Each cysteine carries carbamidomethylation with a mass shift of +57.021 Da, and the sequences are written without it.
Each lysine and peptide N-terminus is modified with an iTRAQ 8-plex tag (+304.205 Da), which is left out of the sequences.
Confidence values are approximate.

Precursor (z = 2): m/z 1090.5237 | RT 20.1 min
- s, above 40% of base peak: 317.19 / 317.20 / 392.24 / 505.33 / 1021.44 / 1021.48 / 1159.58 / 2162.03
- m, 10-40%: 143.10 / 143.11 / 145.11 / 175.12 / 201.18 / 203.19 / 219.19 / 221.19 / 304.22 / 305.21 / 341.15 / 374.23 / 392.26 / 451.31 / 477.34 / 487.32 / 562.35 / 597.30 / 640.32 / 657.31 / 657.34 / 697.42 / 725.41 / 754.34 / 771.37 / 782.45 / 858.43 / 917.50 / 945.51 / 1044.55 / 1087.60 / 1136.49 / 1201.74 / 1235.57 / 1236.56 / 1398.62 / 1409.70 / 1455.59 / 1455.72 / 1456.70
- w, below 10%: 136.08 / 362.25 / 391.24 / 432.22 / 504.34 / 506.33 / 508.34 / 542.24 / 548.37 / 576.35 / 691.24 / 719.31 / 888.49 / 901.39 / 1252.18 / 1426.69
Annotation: 175.12 -> y1; 317.20 -> y3; 432.22 -> y4; 657.34 -> y6; 771.37 -> y7; 858.43 -> y8; 1021.48 -> y9; 1136.49 -> y10; 1235.57 -> y11; 1398.62 -> y12; 1455.72 -> y13; 392.24 -> b1; 505.33 -> b2; 562.35 -> b3; 725.41 -> b4; 782.45 -> b5; 945.51 -> b6; 1044.55 -> b7; 1159.58 -> b8; 1409.70 -> b10; 640.32 -> y6-NH3; 754.34 -> y7-NH3; 719.31 -> y13-H2O++; 487.32 -> b2-H2O; 477.34 -> a2; 697.42 -> a4; 917.50 -> a6; 341.15 -> internal-PQD; 136.08 -> imm Y; 305.21 -> cleaved tag; 1236.56 -> y11 13C; 1456.70 -> y13 13C
Candidates: {"SLGYGYVN[Deamidated]YSNPQDAAR": "confident"}
PTMs: deamidation on N8; Calculated monoisotopic mass: 2179.0489 Da; Precursor mass error: -7.3 ppm; Share of listed intensity explained: 59%; Measured neutral mass: 2179.033 Da; Stretches of unproven order: P12-Q13

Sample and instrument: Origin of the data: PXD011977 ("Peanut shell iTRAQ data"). Sample species: Arachis hypogaea. The sample: run type: fraction series; material: shell; extract: high-pH reversed-phase peptide fraction; itraq channels: mixed treatment conditions. The protease here was trypsin. The mass spectrometer was TripleTOF 5600.